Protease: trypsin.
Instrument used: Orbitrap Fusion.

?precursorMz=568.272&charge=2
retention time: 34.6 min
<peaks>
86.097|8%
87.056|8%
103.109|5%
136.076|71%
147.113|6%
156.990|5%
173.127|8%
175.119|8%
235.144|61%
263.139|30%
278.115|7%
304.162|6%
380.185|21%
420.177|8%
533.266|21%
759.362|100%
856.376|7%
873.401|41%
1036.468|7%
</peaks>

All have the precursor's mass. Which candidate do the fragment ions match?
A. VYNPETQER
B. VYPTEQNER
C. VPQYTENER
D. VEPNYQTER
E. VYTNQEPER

Choice A, VYNPETQER.

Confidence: 99%
Peak annotations: y1 (175.12), y2 (304.16), y4 (533.27), y6 (759.36), y6++ (380.19), y7 (873.40), y8 (1036.47), b2 (263.14), y7-NH3 (856.38), a2 (235.14), YN internal (278.12), immonium N (87.06), immonium Y (136.08)